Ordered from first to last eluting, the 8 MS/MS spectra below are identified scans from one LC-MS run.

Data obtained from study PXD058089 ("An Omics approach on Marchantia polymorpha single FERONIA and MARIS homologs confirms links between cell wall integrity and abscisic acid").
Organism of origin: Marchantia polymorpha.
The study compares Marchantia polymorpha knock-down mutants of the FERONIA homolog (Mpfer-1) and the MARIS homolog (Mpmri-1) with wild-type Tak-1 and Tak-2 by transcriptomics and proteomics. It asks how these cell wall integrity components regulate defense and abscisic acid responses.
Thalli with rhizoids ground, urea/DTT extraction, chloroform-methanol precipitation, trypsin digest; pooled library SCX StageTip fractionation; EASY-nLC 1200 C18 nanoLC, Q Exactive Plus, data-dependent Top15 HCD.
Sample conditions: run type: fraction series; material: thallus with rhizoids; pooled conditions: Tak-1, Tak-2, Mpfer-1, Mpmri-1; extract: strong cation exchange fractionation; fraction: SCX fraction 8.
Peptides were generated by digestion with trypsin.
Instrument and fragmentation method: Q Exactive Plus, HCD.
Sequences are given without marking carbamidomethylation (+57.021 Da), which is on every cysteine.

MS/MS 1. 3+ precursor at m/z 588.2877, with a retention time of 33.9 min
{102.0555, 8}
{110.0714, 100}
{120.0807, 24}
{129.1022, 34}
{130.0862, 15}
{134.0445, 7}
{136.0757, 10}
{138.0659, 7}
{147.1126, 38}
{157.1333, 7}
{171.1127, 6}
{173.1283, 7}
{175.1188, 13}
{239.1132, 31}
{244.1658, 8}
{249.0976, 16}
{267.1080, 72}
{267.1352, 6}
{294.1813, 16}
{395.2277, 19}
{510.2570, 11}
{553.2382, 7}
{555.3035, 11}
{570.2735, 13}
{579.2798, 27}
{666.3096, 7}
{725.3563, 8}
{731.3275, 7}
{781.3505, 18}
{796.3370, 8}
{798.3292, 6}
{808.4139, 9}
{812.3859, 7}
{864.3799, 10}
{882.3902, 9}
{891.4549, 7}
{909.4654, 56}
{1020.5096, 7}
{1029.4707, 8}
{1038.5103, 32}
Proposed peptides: {"HETANIDTFKSGVADR via the M+2 peak": "90%"}
Ion assignments:
{102.0555, 8} immonium E
{110.0714, 100} immonium H
{120.0807, 24} immonium F
{129.1022, 34} unassigned
{130.0862, 15} unassigned
{134.0445, 7} unassigned
{136.0757, 10} unassigned
{138.0659, 7} unassigned
{147.1126, 38} unassigned
{157.1333, 7} unassigned
{171.1127, 6} internal VA
{173.1283, 7} unassigned
{175.1188, 13} y1
{239.1132, 31} a2
{244.1658, 8} unassigned
{249.0976, 16} b2-H2O
{267.1080, 72} b2
{267.1352, 6} unassigned
{294.1813, 16} unassigned
{395.2277, 19} unassigned
{510.2570, 11} unassigned
{553.2382, 7} b5
{555.3035, 11} unassigned
{570.2735, 13} b10-H2O++
{579.2798, 27} b10++
{666.3096, 7} b6
{725.3563, 8} unassigned
{731.3275, 7} unassigned
{781.3505, 18} b7
{796.3370, 8} unassigned
{798.3292, 6} unassigned
{808.4139, 9} unassigned
{812.3859, 7} unassigned
{864.3799, 10} b8-H2O
{882.3902, 9} b8
{891.4549, 7} unassigned
{909.4654, 56} unassigned
{1020.5096, 7} unassigned
{1029.4707, 8} b9
{1038.5103, 32} unassigned

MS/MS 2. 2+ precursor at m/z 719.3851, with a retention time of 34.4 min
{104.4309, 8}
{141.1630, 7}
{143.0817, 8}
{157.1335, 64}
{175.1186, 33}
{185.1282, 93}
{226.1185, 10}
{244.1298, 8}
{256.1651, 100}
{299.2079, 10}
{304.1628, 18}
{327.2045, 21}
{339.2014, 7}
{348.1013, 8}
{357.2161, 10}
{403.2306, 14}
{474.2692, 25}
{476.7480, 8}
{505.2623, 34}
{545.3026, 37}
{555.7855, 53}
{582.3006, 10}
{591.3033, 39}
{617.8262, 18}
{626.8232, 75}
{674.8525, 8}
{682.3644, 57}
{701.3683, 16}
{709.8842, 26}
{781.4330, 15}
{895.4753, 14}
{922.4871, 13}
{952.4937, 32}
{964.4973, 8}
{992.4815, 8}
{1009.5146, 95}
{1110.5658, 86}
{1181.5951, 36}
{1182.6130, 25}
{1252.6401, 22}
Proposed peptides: {"ALAATGGNVHAAVER via the M+1 peak": "99%"}
Ion assignments:
{104.4309, 8} unassigned
{141.1630, 7} unassigned
{143.0817, 8} internal AA
{157.1335, 64} a2
{175.1186, 33} y1
{185.1282, 93} b2
{226.1185, 10} internal AAT-H2O
{244.1298, 8} internal AAT
{256.1651, 100} b3
{299.2079, 10} a4
{304.1628, 18} y2
{327.2045, 21} b4
{339.2014, 7} unassigned
{348.1013, 8} unassigned
{357.2161, 10} internal LAAT
{403.2306, 14} y3
{474.2692, 25} y4
{476.7480, 8} y9++
{505.2623, 34} y10++
{545.3026, 37} y5
{555.7855, 53} y11++
{582.3006, 10} y12-H2O++
{591.3033, 39} y12++
{617.8262, 18} y13-H2O++
{626.8232, 75} y13++
{674.8525, 8} y14-NH3++
{682.3644, 57} y6
{701.3683, 16} unassigned
{709.8842, 26} p-H2O++
{781.4330, 15} y7
{895.4753, 14} y8
{922.4871, 13} unassigned
{952.4937, 32} y9
{964.4973, 8} unassigned
{992.4815, 8} y10-NH3
{1009.5146, 95} y10
{1110.5658, 86} y11
{1181.5951, 36} y12
{1182.6130, 25} unassigned
{1252.6401, 22} y13

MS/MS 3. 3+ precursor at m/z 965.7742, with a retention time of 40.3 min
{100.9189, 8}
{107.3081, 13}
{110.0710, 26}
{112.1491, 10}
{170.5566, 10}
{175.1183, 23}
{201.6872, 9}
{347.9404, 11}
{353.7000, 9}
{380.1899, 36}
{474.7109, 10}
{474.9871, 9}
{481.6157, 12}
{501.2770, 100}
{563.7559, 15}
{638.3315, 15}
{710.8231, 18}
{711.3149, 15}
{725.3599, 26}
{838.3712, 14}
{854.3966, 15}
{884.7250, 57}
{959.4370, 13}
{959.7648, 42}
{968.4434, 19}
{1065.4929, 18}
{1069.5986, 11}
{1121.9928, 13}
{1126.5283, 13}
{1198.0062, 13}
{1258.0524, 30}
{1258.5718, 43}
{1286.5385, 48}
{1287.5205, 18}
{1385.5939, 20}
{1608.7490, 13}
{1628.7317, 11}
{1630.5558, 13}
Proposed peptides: {"LEHGTNADVQNSATAVCSANESHPQTR via the M+1 peak": "99%"}
Ion assignments:
{100.9189, 8} unassigned
{107.3081, 13} unassigned
{110.0710, 26} immonium H
{112.1491, 10} unassigned
{170.5566, 10} unassigned
{175.1183, 23} y1
{201.6872, 9} unassigned
{347.9404, 11} unassigned
{353.7000, 9} unassigned
{380.1899, 36} b3
{474.7109, 10} unassigned
{474.9871, 9} unassigned
{481.6157, 12} unassigned
{501.2770, 100} y4
{563.7559, 15} y10++
{638.3315, 15} y5
{710.8231, 18} b14-H2O++
{711.3149, 15} b14-NH3++
{725.3599, 26} y6
{838.3712, 14} b8
{854.3966, 15} y7
{884.7250, 57} y25+++
{959.4370, 13} p-H2O+++
{959.7648, 42} p-NH3+++
{968.4434, 19} y8
{1065.4929, 18} b10
{1069.5986, 11} unassigned
{1121.9928, 13} y21++
{1126.5283, 13} y10
{1198.0062, 13} unassigned
{1258.0524, 30} y24++
{1258.5718, 43} unassigned
{1286.5385, 48} y11
{1287.5205, 18} unassigned
{1385.5939, 20} y12
{1608.7490, 13} b16
{1628.7317, 11} y15
{1630.5558, 13} unassigned

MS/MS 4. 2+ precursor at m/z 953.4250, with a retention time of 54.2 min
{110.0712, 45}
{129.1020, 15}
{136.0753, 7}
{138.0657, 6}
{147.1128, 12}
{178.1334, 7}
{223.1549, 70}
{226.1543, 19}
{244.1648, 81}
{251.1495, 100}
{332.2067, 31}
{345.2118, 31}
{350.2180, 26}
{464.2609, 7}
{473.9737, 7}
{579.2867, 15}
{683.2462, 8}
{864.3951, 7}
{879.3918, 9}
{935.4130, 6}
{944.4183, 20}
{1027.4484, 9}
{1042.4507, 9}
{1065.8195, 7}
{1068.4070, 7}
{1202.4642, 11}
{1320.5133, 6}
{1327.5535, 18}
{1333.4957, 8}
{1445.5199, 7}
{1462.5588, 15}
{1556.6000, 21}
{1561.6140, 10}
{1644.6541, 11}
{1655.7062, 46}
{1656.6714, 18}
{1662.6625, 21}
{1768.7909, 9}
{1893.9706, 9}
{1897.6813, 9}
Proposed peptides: {"HLVNN[Deamidated]GNEYCMEVTPK": "99%"}
Ion assignments:
{110.0712, 45} immonium H
{129.1020, 15} y1-H2O
{136.0753, 7} immonium Y
{138.0657, 6} unassigned
{147.1128, 12} y1
{178.1334, 7} unassigned
{223.1549, 70} a2
{226.1543, 19} y2-H2O
{244.1648, 81} y2
{251.1495, 100} b2
{332.2067, 31} b3-H2O
{345.2118, 31} y3
{350.2180, 26} b3
{464.2609, 7} b4
{473.9737, 7} unassigned
{579.2867, 15} b5
{683.2462, 8} unassigned
{864.3951, 7} y7
{879.3918, 9} b8
{935.4130, 6} unassigned
{944.4183, 20} p-H2O++
{1027.4484, 9} y8
{1042.4507, 9} b9
{1065.8195, 7} unassigned
{1068.4070, 7} unassigned
{1202.4642, 11} unassigned
{1320.5133, 6} unassigned
{1327.5535, 18} y11
{1333.4957, 8} unassigned
{1445.5199, 7} b12-NH3
{1462.5588, 15} b12
{1556.6000, 21} unassigned
{1561.6140, 10} b13
{1644.6541, 11} b14-H2O
{1655.7062, 46} y14
{1656.6714, 18} unassigned
{1662.6625, 21} b14
{1768.7909, 9} y15
{1893.9706, 9} unassigned
{1897.6813, 9} unassigned

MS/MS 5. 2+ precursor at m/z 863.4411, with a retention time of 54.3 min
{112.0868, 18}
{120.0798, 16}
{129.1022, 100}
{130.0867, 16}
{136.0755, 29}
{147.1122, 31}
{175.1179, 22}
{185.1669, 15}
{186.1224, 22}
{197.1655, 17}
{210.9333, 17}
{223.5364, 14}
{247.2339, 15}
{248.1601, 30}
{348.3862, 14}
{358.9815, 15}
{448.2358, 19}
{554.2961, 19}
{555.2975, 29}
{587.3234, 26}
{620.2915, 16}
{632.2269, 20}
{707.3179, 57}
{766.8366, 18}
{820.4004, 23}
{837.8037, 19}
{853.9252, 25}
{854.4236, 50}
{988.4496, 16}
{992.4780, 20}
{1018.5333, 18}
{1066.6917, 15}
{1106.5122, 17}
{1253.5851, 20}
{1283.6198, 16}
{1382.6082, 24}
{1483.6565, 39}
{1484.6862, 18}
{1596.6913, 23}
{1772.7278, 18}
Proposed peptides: {"KLTEFNTAISGDEATK via the M+1 peak": "99%"}
Ion assignments:
{112.0868, 18} unassigned
{120.0798, 16} immonium F
{129.1022, 100} y1-H2O
{130.0867, 16} y1-NH3
{136.0755, 29} unassigned
{147.1122, 31} y1
{175.1179, 22} unassigned
{185.1669, 15} unassigned
{186.1224, 22} unassigned
{197.1655, 17} unassigned
{210.9333, 17} unassigned
{223.5364, 14} unassigned
{247.2339, 15} unassigned
{248.1601, 30} y2
{348.3862, 14} unassigned
{358.9815, 15} unassigned
{448.2358, 19} y4
{554.2961, 19} unassigned
{555.2975, 29} unassigned
{587.3234, 26} unassigned
{620.2915, 16} y6
{632.2269, 20} unassigned
{707.3179, 57} y7
{766.8366, 18} unassigned
{820.4004, 23} y8
{837.8037, 19} unassigned
{853.9252, 25} p-H2O++
{854.4236, 50} p-NH3++
{988.4496, 16} unassigned
{992.4780, 20} y10
{1018.5333, 18} b9
{1066.6917, 15} unassigned
{1106.5122, 17} y11
{1253.5851, 20} y12
{1283.6198, 16} unassigned
{1382.6082, 24} unassigned
{1483.6565, 39} y14
{1484.6862, 18} unassigned
{1596.6913, 23} unassigned
{1772.7278, 18} unassigned

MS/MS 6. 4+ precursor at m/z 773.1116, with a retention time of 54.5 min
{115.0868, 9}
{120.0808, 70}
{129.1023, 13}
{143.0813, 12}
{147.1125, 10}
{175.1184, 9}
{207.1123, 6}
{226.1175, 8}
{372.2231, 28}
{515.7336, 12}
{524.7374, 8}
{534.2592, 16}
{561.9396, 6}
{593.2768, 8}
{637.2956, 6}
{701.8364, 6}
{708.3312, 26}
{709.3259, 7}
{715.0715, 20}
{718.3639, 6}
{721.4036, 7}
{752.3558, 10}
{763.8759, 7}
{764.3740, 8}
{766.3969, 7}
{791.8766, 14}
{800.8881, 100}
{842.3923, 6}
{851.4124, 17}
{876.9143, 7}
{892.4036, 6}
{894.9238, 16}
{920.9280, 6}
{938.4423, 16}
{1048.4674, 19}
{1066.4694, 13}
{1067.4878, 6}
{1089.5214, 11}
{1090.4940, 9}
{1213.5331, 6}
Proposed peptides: {"AAEEVHAPSSSFSSTPTNAQSHFTSGTPQK via the M+1 peak": "99%"}
Ion assignments:
{115.0868, 9} a2
{120.0808, 70} immonium F
{129.1023, 13} y1-H2O
{143.0813, 12} b2
{147.1125, 10} y1
{175.1184, 9} unassigned
{207.1123, 6} unassigned
{226.1175, 8} internal PQ
{372.2231, 28} y3
{515.7336, 12} unassigned
{524.7374, 8} b11-H2O++
{534.2592, 16} y15+++
{561.9396, 6} unassigned
{593.2768, 8} unassigned
{637.2956, 6} b6
{701.8364, 6} y13++
{708.3312, 26} b7
{709.3259, 7} unassigned
{715.0715, 20} unassigned
{718.3639, 6} y7
{721.4036, 7} unassigned
{752.3558, 10} y14++
{763.8759, 7} unassigned
{764.3740, 8} unassigned
{766.3969, 7} unassigned
{791.8766, 14} y15-H2O++
{800.8881, 100} y15++
{842.3923, 6} y16-H2O++
{851.4124, 17} y16++
{876.9143, 7} unassigned
{892.4036, 6} b9
{894.9238, 16} y17++
{920.9280, 6} unassigned
{938.4423, 16} y18++
{1048.4674, 19} b11-H2O
{1066.4694, 13} b11
{1067.4878, 6} unassigned
{1089.5214, 11} y10
{1090.4940, 9} y21-NH3++
{1213.5331, 6} b12

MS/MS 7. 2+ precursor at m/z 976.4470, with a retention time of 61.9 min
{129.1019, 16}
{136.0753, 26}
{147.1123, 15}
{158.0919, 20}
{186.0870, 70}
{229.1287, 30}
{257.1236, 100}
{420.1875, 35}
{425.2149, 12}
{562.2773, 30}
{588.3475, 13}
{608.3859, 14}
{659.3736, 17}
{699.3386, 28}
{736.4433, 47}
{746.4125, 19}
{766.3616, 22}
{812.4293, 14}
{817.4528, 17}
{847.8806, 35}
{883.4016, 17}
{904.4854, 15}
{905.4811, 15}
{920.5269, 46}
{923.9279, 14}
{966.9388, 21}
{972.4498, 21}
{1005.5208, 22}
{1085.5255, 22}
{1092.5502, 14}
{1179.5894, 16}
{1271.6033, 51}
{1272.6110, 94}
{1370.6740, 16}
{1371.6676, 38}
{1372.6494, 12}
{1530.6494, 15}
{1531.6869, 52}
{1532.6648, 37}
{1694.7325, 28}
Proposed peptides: {"NAAYCVGELCLHGGETAK via the M+2 peak": "99%"}
Ion assignments:
{129.1019, 16} y1-H2O
{136.0753, 26} immonium Y
{147.1123, 15} y1
{158.0919, 20} a2
{186.0870, 70} b2
{229.1287, 30} a3
{257.1236, 100} b3
{420.1875, 35} b4
{425.2149, 12} unassigned
{562.2773, 30} y6
{588.3475, 13} unassigned
{608.3859, 14} unassigned
{659.3736, 17} unassigned
{699.3386, 28} y7
{736.4433, 47} unassigned
{746.4125, 19} unassigned
{766.3616, 22} unassigned
{812.4293, 14} y8
{817.4528, 17} unassigned
{847.8806, 35} unassigned
{883.4016, 17} unassigned
{904.4854, 15} unassigned
{905.4811, 15} unassigned
{920.5269, 46} unassigned
{923.9279, 14} unassigned
{966.9388, 21} p-NH3++
{972.4498, 21} y9
{1005.5208, 22} unassigned
{1085.5255, 22} y10
{1092.5502, 14} unassigned
{1179.5894, 16} unassigned
{1271.6033, 51} y12
{1272.6110, 94} y12 M+1
{1370.6740, 16} y13
{1371.6676, 38} y13 M+1
{1372.6494, 12} unassigned
{1530.6494, 15} unassigned
{1531.6869, 52} unassigned
{1532.6648, 37} unassigned
{1694.7325, 28} unassigned

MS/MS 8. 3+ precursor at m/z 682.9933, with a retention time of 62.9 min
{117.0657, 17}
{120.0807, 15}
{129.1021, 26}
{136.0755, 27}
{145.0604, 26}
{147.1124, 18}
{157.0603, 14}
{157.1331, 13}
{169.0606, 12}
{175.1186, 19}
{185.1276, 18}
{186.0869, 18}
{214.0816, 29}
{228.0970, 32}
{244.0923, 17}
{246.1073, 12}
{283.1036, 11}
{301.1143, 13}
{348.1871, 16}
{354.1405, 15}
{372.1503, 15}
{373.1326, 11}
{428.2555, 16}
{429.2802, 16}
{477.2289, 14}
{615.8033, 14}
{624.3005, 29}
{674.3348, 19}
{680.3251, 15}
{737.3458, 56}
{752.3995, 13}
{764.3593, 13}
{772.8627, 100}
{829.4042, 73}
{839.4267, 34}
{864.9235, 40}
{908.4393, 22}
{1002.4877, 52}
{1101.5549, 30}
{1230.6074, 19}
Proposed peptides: {"GSSSALANEEVYSKFENSK": "99%"}
Ion assignments:
{117.0657, 17} a2
{120.0807, 15} immonium F
{129.1021, 26} y1-H2O
{136.0755, 27} immonium Y
{145.0604, 26} b2
{147.1124, 18} y1
{157.0603, 14} unassigned
{157.1331, 13} internal AL-CO
{169.0606, 12} unassigned
{175.1186, 19} unassigned
{185.1276, 18} internal AL
{186.0869, 18} internal AN
{214.0816, 29} b3-H2O
{228.0970, 32} internal SSA-H2O
{244.0923, 17} internal NE
{246.1073, 12} internal SSA
{283.1036, 11} unassigned
{301.1143, 13} b4-H2O
{348.1871, 16} y3
{354.1405, 15} unassigned
{372.1503, 15} b5-H2O
{373.1326, 11} internal NEE
{428.2555, 16} unassigned
{429.2802, 16} unassigned
{477.2289, 14} y4
{615.8033, 14} y10++
{624.3005, 29} y5
{674.3348, 19} unassigned
{680.3251, 15} y11++
{737.3458, 56} y12++
{752.3995, 13} y6
{764.3593, 13} unassigned
{772.8627, 100} y13++
{829.4042, 73} y14++
{839.4267, 34} y7
{864.9235, 40} y15++
{908.4393, 22} y16++
{1002.4877, 52} y8
{1101.5549, 30} y9
{1230.6074, 19} y10